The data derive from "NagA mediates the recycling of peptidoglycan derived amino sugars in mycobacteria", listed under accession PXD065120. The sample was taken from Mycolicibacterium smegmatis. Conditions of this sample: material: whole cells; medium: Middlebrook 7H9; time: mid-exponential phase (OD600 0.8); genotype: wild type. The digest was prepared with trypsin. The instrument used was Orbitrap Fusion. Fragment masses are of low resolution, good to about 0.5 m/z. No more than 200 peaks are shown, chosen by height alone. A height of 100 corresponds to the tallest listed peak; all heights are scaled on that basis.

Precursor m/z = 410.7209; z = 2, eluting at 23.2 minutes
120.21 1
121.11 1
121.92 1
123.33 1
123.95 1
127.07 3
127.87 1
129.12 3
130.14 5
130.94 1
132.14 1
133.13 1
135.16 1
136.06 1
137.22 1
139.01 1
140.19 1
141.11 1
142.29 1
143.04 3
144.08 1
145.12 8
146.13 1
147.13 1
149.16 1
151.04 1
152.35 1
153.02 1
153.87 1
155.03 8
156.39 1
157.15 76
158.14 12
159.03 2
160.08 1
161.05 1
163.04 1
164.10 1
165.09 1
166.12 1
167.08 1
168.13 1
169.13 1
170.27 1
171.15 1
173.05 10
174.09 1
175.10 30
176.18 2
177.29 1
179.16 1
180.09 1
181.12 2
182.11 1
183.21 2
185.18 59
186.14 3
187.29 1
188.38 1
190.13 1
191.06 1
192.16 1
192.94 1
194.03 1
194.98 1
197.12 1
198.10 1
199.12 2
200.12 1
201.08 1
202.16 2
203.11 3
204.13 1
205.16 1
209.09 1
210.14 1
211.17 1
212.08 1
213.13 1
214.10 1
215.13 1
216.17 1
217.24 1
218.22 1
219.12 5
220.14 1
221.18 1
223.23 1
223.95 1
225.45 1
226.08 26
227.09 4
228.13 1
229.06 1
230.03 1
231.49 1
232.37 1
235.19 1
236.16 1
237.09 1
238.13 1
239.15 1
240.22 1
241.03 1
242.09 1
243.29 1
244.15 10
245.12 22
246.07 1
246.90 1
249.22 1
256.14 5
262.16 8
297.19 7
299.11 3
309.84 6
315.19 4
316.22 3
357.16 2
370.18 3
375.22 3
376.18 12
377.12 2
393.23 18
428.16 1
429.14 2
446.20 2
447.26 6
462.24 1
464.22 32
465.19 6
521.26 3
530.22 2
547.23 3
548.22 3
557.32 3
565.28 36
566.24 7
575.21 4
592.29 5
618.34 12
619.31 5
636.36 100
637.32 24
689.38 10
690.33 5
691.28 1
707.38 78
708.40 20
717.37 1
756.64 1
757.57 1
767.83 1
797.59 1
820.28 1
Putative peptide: IAATAMSR - 99%
Modified residues: none
Chemical formula: C33H61N11O11S
Calculated mass: 819.4273 Da
Precursor mass error: -0.0 ppm
Cleavages seen: 7 of 7
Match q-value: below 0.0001
Measured neutral mass: 819.427 Da
Stretches of unproven order: none
Assigned peaks:
- y1, 175.10
- y2, 262.16
- y3, 393.23
- y4, 464.22
- y5, 565.28
- y6, 636.36
- y7, 707.38
- b2, 185.18
- b3, 256.14
- b4, 357.16
- y2-H2O, 244.15
- y2-NH3, 245.12
- y3-H2O, 375.22
- y3-NH3, 376.18
- y4-NH3, 447.26
- y5-H2O, 547.23
- y7-H2O, 689.38
- a2, 157.15
- y6-H2O or a7, 618.34
- y3-NH3 13C, 377.12
- y4 13C, 465.19
- y5 13C, 566.24
- y6 13C, 637.32
- y7 13C, 708.40